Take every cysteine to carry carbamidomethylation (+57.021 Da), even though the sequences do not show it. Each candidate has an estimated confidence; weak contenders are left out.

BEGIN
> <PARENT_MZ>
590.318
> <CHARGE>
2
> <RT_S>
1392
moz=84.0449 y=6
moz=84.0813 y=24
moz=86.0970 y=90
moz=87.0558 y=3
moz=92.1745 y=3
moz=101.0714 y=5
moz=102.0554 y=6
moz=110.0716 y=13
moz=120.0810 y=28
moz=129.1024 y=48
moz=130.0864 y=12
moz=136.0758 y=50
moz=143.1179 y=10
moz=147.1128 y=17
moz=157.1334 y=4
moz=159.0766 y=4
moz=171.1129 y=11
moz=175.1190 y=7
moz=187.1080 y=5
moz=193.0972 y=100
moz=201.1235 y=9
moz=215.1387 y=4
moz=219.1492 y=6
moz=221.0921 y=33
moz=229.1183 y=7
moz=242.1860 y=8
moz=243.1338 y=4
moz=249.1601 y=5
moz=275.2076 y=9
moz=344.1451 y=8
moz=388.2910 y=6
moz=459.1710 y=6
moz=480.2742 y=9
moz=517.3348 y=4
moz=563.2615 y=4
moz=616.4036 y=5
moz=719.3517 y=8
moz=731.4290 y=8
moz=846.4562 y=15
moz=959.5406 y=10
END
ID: GYLN[Deamidated]DVELKK - confident
Chemical formula: C53H86N12O18
Theoretical neutral mass: 1178.6183 Da
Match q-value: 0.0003
Precursor neutral mass: 1178.621 Da
Assignments: 84.0449 is imm. E-H2O, 84.0813 is imm. K-NH3, 86.0970 is imm. L/I, 102.0554 is imm. E, 129.1024 is y1-H2O, 130.0864 is y1-NH3, 136.0758 is imm. Y, 147.1128 is y1, 193.0972 is a2, 201.1235 is internal LN[Deamidated]-CO, 215.1387 is internal EL-CO, 221.0921 is b2, 229.1183 is internal LN[Deamidated], 242.1860 is internal LK, 243.1338 is internal EL, 275.2076 is y2, 344.1451 is internal LN[Deamidated]D, 388.2910 is y3, 459.1710 is internal N[Deamidated]DVE, 480.2742 is y8^2+, 517.3348 is y4, 616.4036 is y5, 731.4290 is y6, 846.4562 is y7, 959.5406 is y8

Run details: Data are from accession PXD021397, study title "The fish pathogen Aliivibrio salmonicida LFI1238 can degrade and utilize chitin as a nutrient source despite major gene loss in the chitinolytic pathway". Origin (species): Aliivibrio salmonicida LFI1238. Conditions of this sample: strain: LFI1238; medium: minimal medium with 1% beta-chitin as sole carbon source; time: mid-exponential phase. Enzyme: trypsin. The spectra come from Q Exactive, and fragmentation was by HCD.